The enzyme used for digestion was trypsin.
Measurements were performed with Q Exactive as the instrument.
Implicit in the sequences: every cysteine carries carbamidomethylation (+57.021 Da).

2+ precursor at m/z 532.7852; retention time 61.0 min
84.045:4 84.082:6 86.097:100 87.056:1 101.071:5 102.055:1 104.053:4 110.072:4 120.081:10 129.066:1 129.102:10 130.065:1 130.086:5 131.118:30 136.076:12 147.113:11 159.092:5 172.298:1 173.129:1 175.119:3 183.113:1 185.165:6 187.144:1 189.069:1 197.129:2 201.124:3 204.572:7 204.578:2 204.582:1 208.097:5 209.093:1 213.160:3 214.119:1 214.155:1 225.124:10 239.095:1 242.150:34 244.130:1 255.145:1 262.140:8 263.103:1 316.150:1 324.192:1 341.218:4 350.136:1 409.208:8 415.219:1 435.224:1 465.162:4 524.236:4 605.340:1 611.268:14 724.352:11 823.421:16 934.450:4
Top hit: LQVISDFDK
How sure: very high
Modified residues: none
Molecular formula: C48H77N11O16
Monoisotopic mass: 1063.5550 Da
Intensity explained: 76%
Cleavages seen: 7 of 8
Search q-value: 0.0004
Precursor neutral mass: 1063.556 Da
Residues whose order the peaks leave open: L1-Q2
Ion assignments: 147.113 = y1, 262.140 = y2, 409.208 = y3, 524.236 = y4, 611.268 = y5, 724.352 = y6, 823.421 = y7, 242.150 = b2, 341.218 = b3, 129.102 = y1-H2O, 130.086 = y1-NH3, 244.130 = y2-H2O, 934.450 = y8-NH3, 225.124 = b2-NH3, 324.192 = b3-NH3, 214.155 = a2, 173.129 = internal IS-CO, 183.113 = internal IS-H2O, 185.165 = internal VI-CO, 201.124 = internal IS, 213.160 = internal VI, 263.103 = internal DF, 316.150 = internal ISD, 350.136 = internal SDF, 415.219 = internal VISD, 465.162 = internal SDFD, 84.045 = Q-NH3 immonium, 84.082 = K-NH3 immonium, 86.097 = L/I immonium, 101.071 = Q immonium, 120.081 = F immonium